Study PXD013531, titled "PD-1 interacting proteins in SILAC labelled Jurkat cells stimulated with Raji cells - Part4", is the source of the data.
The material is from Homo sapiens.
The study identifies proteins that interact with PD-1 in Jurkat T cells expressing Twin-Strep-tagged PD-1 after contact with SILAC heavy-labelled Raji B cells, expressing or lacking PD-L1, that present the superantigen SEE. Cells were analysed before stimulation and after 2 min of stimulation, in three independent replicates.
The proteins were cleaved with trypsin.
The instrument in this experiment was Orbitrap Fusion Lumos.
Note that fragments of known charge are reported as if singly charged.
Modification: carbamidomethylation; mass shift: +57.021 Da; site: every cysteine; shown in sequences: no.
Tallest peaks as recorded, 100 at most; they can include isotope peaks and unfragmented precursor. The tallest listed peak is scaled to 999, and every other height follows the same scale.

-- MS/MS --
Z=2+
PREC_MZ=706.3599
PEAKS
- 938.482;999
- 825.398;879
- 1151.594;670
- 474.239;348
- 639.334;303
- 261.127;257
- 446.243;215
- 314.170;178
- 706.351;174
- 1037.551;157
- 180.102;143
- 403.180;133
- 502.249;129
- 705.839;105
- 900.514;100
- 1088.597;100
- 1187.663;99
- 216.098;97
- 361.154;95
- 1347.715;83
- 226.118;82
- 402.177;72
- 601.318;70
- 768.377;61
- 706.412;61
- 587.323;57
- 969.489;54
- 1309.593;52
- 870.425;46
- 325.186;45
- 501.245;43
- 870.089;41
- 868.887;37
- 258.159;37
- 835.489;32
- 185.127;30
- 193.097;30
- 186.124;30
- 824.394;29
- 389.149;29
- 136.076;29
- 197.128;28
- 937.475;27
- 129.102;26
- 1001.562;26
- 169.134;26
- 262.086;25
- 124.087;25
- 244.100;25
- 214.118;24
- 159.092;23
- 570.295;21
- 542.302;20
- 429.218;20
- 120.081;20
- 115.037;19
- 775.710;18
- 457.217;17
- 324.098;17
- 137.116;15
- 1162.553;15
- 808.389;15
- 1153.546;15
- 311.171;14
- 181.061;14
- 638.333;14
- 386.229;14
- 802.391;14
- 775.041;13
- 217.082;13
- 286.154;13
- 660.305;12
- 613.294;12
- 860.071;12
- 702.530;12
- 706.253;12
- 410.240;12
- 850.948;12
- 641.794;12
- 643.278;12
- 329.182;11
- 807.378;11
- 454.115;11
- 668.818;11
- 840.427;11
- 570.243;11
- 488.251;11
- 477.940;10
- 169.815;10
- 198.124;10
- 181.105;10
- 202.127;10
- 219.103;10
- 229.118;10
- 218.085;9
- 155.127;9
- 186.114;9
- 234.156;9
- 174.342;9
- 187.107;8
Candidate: IM[+15.9949]NVIGEPIDER[+10.0083]
Estimated probability: 0.99
Precursor error: +0.0 ppm; Bond coverage: 8 of 11; From protein: ATP synthase F(1) complex subunit beta, mitochondrial (ATP5F1B, P06576); Residues: 144-155; Taxon: Homo sapiens; Residues whose order the peaks leave open: I1-M2, P8-D10
Explained peaks:
| m/z | ion |
|---|---|
| 185.13 | y1 |
| 186.12 | internal NV-28 |
| 197.13 | b2-64 |
| 214.12 | internal NV |
| 229.12 | internal ID |
| 261.13 | b2 |
| 262.09 | internal M[+15.9949]N |
| 311.17 | b3-64 |
| 314.17 | y2 |
| 361.15 | internal M[+15.9949]NV |
| 410.24 | b4-64 |
| 446.24 | a4 |
| 474.24 | b4 |
| 570.30 | b5-17 |
| 587.32 | b5 |
| 639.33 | y5 |
| 768.38 | y6 |
| 825.40 | y7 |
| 938.48 | y8 |
| 1037.55 | y9 |
| 1151.59 | y10 |